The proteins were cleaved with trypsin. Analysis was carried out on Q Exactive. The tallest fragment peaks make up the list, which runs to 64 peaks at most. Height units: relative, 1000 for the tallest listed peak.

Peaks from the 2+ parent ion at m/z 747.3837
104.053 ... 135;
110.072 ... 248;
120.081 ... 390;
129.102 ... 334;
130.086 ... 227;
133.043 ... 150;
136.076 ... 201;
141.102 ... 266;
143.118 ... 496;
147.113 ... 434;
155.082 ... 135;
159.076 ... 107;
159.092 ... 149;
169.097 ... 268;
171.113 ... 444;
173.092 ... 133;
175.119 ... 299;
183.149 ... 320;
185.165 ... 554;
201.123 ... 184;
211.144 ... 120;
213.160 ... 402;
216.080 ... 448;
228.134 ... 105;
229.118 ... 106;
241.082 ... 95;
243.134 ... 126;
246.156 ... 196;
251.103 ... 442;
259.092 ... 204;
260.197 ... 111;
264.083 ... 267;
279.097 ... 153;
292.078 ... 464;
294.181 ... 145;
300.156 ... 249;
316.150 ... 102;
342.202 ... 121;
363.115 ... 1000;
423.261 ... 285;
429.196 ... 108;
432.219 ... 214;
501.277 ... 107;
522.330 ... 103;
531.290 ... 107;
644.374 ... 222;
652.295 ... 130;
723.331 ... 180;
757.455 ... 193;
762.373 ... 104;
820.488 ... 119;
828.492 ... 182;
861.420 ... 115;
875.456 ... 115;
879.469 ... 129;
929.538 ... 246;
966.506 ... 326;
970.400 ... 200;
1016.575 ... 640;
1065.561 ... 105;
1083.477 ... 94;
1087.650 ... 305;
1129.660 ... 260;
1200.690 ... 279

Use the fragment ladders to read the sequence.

Taking the precursor at m/z 747.3837 with its charge of 2+, we get a neutral mass of 1492.753 Da.

For the y series, read from the C-terminus and start from water plus a proton (19.018):
y1 147.113: +128.095 = K
y2 260.197: +113.084 = L/I
y3 423.261: +163.064 = Y
y4 522.330: +99.069 = V
y? 879.469: +357.139 = a gap, left open
y? 966.506: +87.037 = S
y? 1065.561: +99.055 = V
Intact peptide (MH+) less the final y ion: 428.20 = a gap, left open

Series: b; read from: N-terminus; start: a proton (1.007):
b2 171.113: +170.106 = a gap that could be A + V, or G + L/I
b3 300.156: +129.043 = E
b4 429.196: +129.040 = E

Sequence with mass gaps: [170.106]EEVS[357.139]VYLK. I and L are not distinguished.

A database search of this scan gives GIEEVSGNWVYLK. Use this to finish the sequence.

GI accounts for the 170.106 gap (calc. 170.106).
GNW accounts for the 357.139 gap (calc. 357.144).
Calculated mass 1492.756 Da; observed 1492.753 Da.

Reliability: 99%
Marked peaks:
  147.113 y1 +K
  260.197 y2 +L
  423.261 y3 +Y
  522.330 y4 +V
  879.469 y7 +GNW
  966.506 y8 +S
  1065.561 y9 +V
  171.113 b2 +GI
  300.156 b3 +E
  429.196 b4 +E
  129.102 y1-H2O
  130.086 y1-NH3
  143.118 a2
  316.150 int. EVS
  136.076 immonium Y
  159.092 immonium W